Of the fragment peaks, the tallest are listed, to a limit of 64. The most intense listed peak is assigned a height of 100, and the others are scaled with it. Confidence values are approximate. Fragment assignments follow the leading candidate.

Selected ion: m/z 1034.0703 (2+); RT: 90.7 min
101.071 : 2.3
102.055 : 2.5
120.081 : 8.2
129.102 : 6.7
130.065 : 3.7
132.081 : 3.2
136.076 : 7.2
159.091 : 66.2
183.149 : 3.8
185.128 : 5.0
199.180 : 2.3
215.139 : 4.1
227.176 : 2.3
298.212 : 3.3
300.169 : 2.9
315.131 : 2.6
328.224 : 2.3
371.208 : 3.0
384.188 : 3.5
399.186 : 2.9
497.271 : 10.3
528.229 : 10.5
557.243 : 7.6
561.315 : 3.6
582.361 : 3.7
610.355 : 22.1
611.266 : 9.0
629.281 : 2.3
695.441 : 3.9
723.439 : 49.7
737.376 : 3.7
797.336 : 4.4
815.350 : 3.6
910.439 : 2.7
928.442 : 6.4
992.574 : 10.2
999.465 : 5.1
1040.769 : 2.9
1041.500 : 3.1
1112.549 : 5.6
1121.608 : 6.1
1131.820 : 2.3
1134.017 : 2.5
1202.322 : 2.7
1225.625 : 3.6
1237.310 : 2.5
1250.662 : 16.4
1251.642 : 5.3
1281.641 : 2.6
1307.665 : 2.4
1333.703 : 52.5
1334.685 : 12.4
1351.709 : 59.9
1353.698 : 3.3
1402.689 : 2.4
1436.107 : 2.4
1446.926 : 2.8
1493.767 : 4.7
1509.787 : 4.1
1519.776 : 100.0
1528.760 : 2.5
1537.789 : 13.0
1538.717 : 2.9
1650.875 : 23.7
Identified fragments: 497.27 b5, 610.36 b6 +I, 723.44 b7 +I, 992.57 b10 +PTA, 1121.61 b11 +E, 1250.66 b12 +E, 1351.71 b13 +T, 1537.79 b14 +W, 1650.88 b15 +L, 102.06 y1-H2O, 215.14 y2-H2O, 328.22 y3-H2O, 1333.70 b13-H2O, 1334.69 b13-NH3, 1519.78 b14-H2O, 183.15 a2, 582.36 a6, 695.44 a7, 1509.79 a14, 185.13 int LA, 199.18 int II-CO, 227.18 int II, 298.21 int LAL, 300.17 int WL, 371.21 int WLA, 384.19 int PASQ, 399.19 int PTAE, 528.23 int PTAEE, 629.28 int PTAEET, 101.07 imm Q, 159.09 imm W
Proposed sequence: LPASQIIPTAEETWLALLT (confidence 98%)
Error: -1.9 ppm
Explained intensity: 79%
Cleavages seen: 9 of 18
Species: Mus musculus

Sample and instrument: This one is from Mus musculus. The sample: extract: 80% acetonitrile supernatant, HLB solid phase extraction, reduced and alkylated peptides. Take into account that no protease digestion was applied to these peptides. Acquired on Q Exactive.